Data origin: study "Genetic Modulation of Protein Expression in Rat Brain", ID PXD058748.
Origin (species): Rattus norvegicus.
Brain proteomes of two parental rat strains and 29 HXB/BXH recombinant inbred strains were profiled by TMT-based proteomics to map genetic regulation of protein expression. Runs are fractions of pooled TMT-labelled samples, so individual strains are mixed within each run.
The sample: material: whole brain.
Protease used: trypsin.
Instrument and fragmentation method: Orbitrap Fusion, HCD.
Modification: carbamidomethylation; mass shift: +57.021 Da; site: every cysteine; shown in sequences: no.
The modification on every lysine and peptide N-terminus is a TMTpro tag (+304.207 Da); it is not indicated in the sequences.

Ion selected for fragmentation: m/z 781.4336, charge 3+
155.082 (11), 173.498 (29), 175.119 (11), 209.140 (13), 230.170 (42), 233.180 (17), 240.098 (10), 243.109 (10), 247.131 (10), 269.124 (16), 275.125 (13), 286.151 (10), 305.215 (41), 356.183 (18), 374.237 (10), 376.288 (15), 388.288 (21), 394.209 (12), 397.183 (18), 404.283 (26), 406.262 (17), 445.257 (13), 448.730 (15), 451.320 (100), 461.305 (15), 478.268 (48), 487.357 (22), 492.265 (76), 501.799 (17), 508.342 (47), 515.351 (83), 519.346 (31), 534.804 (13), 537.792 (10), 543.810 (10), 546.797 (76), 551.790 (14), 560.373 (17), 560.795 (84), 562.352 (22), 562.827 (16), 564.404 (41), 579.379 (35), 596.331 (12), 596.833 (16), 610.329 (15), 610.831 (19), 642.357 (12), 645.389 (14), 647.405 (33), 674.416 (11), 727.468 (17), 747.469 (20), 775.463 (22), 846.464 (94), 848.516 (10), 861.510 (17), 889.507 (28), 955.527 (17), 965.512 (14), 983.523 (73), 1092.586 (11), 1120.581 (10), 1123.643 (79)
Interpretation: VGVNGDHHVPGNQYLK
Confidence: 99%
Next best: nothing close
Elemental formula: C92[13C]14H166N26[15N]4O29
Theoretical neutral mass: 2341.2788 Da
Mass error: +0.1 ppm
Organism: Rattus norvegicus
Observed mass: 2341.279 Da
Assigned peaks: [(451.320, "y1"), (564.404, "y2"), (727.468, "y3"), (1123.643, "y7"), (404.283, "b1"), (461.305, "b2"), (560.373, "b3"), (674.416, "b4"), (846.464, "b6"), (983.523, "b7"), (492.265, "b7^2"), (1120.581, "b8"), (560.795, "b8^2"), (610.329, "b9^2"), (965.512, "b7-H2O"), (551.790, "b8-H2O^2"), (376.288, "a1"), (955.527, "a7"), (1092.586, "a8"), (155.082, "internal PG"), (243.109, "internal NQ"), (247.131, "internal HH-CO"), (269.124, "internal PGN"), (275.125, "internal HH"), (397.183, "internal PGNQ"), (305.215, "tag ion"), (610.831, "b9^2 13C")]